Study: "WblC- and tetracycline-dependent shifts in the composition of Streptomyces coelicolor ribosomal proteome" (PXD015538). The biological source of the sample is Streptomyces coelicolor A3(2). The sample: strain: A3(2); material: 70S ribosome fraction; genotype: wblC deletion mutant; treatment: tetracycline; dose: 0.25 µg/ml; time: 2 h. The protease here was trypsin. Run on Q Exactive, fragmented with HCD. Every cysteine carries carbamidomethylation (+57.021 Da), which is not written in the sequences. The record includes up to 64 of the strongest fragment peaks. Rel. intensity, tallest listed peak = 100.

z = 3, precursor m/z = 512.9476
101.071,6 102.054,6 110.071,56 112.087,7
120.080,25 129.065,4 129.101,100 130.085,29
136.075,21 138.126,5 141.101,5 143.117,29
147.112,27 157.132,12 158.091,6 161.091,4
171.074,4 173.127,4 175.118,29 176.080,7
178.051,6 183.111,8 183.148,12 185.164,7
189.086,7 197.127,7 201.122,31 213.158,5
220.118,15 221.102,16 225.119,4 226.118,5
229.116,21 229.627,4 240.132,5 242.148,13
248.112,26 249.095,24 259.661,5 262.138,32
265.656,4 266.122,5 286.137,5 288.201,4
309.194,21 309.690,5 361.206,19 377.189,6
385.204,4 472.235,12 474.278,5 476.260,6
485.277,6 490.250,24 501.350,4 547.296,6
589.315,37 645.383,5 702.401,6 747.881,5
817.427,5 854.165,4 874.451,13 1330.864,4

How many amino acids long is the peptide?
The peptide is 14 residues long.

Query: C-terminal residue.
Residue: lysine (K).

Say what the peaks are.
129.10 is y1-H2O | 110.07 is H immonium | 589.32 is y5 | 262.14 is y2 | 201.12 is DI-CO internal | 130.09 is y1-NH3 | 147.11 is y1 | 248.11 is b2-H2O | 490.25 is y4 | 249.10 is b2-NH3 | 229.12 is DI internal | 361.21 is y3 | 874.45 is y8 | 472.24 is y4-H2O | 185.16 is IV-CO internal | 102.05 is E immonium | 377.19 is b3-NH3 | 101.07 is a1 | 476.26 is b4-NH3 | 702.40 is y6 | 547.30 is b5-NH3 | 286.14 is GDI internal | 817.43 is y7 | 266.12 is b2 | 645.38 is b6-H2O | 213.16 is IV internal | 385.20 is VGDI internal

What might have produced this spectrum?
1. QHKVAVGDIVEVDK [0.99]